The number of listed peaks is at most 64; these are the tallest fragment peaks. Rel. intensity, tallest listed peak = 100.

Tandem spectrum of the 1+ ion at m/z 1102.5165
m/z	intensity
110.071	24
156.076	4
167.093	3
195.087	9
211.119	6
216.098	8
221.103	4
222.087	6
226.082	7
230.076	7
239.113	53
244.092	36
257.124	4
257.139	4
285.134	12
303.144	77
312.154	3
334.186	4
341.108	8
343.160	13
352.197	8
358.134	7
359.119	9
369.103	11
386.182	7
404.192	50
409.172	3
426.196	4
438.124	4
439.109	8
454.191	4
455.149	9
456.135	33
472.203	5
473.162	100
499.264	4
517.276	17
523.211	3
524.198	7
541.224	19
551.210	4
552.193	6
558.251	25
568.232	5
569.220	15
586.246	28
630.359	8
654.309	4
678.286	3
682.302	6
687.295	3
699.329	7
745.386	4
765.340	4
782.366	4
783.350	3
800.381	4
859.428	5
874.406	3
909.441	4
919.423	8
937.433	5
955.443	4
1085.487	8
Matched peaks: 110.071 is imm(H); 211.119 is internal-TH-CO; 216.098 is a2; 221.103 is internal-TH-H2O; 230.076 is internal-ND; 239.113 is internal-TH; 244.092 is b2; 285.134 is y2-H2O; 303.144 is y2; 334.186 is internal-ITH-H2O; 341.108 is internal-END-H2O; 343.160 is internal-NDI; 352.197 is internal-ITH; 358.134 is b3; 359.119 is internal-END; 386.182 is y3-H2O; 404.192 is y3; 455.149 is b4-H2O; 456.135 is b4-NH3; 472.203 is internal-ENDI; 473.162 is b4; 499.264 is y4-H2O; 517.276 is y4; 558.251 is a5; 568.232 is b5-H2O; 569.220 is b5-NH3; 586.246 is b5; 630.359 is y5; 682.302 is b6-NH3; 699.329 is b6; 745.386 is y6; 782.366 is b7-H2O; 783.350 is b7-NH3; 800.381 is b7; 859.428 is y7; 909.441 is a8; 919.423 is b8-H2O; 937.433 is b8; 1085.487 is parent-NH3
Ranked matches:
  NENDIITHF - secure, 99%
PTMs: none
Calculated mass: 1101.5091 Da
Intensity explained: 83%
Bonds covered: 7 of 8
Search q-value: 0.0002
Protein match: Mediator of RNA polymerase II transcription subunit 23 (MED23, Q9ULK4)
Location: 772-780
Precursor neutral mass: 1101.509 Da

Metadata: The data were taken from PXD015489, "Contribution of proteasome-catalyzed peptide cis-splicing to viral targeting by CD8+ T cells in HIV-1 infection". Source species: Homo sapiens. Sample details: strain: C8166; material: T cell line cells; treatment: uninfected; extract: HLA class I-bound peptides (W6/32 immunoprecipitation). No protease was added before measurement. Instrument = Orbitrap Fusion Lumos.